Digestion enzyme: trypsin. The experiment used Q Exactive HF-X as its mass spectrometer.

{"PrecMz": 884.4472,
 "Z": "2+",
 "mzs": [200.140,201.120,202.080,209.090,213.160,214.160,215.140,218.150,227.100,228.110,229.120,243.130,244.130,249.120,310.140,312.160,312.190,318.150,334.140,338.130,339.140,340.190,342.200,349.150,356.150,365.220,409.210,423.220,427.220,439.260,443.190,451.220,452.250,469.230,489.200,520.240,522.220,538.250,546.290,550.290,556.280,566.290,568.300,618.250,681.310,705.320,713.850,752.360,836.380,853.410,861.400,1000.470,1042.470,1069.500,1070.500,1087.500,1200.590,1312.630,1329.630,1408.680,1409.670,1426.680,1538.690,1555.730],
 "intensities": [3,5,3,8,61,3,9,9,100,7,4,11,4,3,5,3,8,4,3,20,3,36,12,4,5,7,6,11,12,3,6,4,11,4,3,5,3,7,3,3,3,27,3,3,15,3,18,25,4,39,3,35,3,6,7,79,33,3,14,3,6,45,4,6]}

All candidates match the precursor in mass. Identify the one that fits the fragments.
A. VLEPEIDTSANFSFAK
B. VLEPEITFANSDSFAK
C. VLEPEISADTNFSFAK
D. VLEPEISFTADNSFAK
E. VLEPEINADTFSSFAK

Choice D, VLEPEISFTADNSFAK. The matched b and y ions number 13 for A, 13 for B, 14 for C, 18 for D and 13 for E.

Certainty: 99%
Assigned peaks: y2-H2O 200.140 | y2-NH3 201.120 | b2 213.160 | y2 218.150 | b3 342.200 | internal NSF 349.150 | y3 365.220 | internal PEIS 427.220 | b4 439.260 | y4 452.250 | internal LEPE 469.230 | b5-H2O 550.290 | y5 566.290 | b5 568.300 | y6 681.310 | y13-NH3²⁺ 705.320 | y13²⁺ 713.850 | y7 752.360 | y8-NH3 836.380 | y8 853.410 | y9 1000.470 | y10-H2O 1069.500 | y10-NH3 1070.500 | y10 1087.500 | y11 1200.590 | y12-NH3 1312.630 | y12 1329.630 | y13-H2O 1408.680 | y13-NH3 1409.670 | y13 1426.680 | y14-NH3 1538.690 | y14 1555.730